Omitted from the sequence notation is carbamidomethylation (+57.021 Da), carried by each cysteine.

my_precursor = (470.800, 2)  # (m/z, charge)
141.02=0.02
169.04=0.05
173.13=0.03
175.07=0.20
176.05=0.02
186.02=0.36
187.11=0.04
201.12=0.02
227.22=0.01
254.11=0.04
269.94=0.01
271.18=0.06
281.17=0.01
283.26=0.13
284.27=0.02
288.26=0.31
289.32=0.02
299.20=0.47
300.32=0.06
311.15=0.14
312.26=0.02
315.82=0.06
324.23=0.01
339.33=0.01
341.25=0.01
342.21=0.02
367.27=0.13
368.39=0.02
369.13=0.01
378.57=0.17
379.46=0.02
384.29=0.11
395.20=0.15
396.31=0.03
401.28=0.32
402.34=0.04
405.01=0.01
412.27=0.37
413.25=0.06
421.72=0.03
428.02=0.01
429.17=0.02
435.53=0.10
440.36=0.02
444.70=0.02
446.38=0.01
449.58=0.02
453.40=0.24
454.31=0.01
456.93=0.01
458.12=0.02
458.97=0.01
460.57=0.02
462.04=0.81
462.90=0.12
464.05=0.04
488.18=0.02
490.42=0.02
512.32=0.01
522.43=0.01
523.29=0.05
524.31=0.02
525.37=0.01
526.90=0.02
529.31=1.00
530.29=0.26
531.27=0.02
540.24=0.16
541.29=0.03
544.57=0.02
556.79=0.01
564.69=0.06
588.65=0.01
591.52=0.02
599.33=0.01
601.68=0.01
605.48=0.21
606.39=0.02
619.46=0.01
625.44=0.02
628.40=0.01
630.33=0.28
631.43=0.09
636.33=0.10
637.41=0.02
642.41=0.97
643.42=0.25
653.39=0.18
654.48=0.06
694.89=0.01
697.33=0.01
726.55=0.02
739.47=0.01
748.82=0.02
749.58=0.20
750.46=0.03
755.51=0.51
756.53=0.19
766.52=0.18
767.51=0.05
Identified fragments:
y1+	175.07
y2+	288.26
y3+	401.28
y4+	529.31
y5+	642.41
y6+	755.51
y7++	435.53
b2+	186.02
b3+	299.20
b4+	412.27
b5+	540.24
b6+	653.39
b7+	766.52
b2-NH3+	169.04
b4-NH3+	395.20
b5-NH3+	523.29
b6-NH3+	636.33
y3-NH3+ or a4+	384.29
precursor-H2O++	462.04
b4-NH3+ isotope	396.31
y3+ isotope	402.34
b4+ isotope	413.25
b5-NH3+ isotope	524.31
y4+ isotope	530.29
b5+ isotope	541.29
b6-NH3+ isotope	637.41
y5+ isotope	643.42
b6+ isotope	654.48
y6+ isotope	756.53
b7+ isotope	767.51
Candidate: ANLLQIIR
Estimated probability: 0.99
Chemical formula: C42H77N13O11
Theoretical neutral mass: 939.5866 Da
Share of listed intensity explained: 72%
From protein: Signal peptide, CUB and EGF-like domain-containing protein 3 (CGI_10020353, K1R890)
Position in protein: 1024-1031
Taxon: Magallana gigas
Observed mass: 939.585 Da
Residues the ladder does not order: none

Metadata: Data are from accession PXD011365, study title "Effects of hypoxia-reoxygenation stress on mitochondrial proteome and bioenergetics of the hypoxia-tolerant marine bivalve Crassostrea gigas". The sample comes from Magallana gigas. Experimental condition: material: gill mitochondria; extract: phosphoprotein-enriched mitochondrial proteins. Enzyme: trypsin. Fragment m/z values are accurate only to about 0.5.